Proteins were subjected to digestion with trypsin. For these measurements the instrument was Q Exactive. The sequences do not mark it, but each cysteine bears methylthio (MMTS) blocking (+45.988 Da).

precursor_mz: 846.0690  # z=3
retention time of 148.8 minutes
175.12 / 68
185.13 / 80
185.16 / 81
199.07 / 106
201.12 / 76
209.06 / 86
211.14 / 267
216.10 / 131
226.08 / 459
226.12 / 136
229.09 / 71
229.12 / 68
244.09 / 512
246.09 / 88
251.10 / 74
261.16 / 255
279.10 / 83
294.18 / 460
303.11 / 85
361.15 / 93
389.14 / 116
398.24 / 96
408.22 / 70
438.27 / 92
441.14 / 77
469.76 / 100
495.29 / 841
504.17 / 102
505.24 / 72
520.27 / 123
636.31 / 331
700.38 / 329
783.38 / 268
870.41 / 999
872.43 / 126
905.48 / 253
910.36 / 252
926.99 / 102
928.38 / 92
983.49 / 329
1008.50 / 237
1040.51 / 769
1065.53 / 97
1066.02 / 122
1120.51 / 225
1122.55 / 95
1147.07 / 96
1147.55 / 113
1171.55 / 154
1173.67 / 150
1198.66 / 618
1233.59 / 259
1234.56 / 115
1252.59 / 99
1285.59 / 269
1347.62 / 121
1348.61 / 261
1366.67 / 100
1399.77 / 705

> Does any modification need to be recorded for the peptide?
No modification to report.

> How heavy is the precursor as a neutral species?
Taking the proton mass 1.00728 off the m/z and then multiplying by 3 gives 2535.185 Da.

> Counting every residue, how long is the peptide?
21 residues in total.

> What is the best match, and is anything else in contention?
#1 ENYDYSRPLINMGLSFNNFNK (prob. 99%)

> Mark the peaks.
201.12: LS internal; 211.14: PL internal; 216.10: a2; 226.08: b2-H2O; 229.09: NN internal; 244.09: b2; 246.09: NM internal; 251.10: YS internal; 261.16: y2; 279.10: YD internal; 303.11: NMG internal; 389.14: b3-H2O; 408.22: y3; 438.27: PLIN internal; 504.17: b4-H2O; 505.24: y4-NH3; 636.31: y5; 783.38: y6; 870.41: y7; 910.36: b7-H2O; 928.38: b7; 983.49: y8; 1040.51: y9; 1065.53: y18++; 1120.51: b9-H2O; 1147.07: y19++; 1171.55: y10; 1233.59: b10-H2O; 1234.56: b10-NH3; 1285.59: y11; 1347.62: b11-H2O; 1348.61: b11-NH3

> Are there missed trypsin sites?
Zero missed sites.

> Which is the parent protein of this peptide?
Phosphatidylethanolamine N-methyltransferase (CHO2, P05374), residues 340 to 360.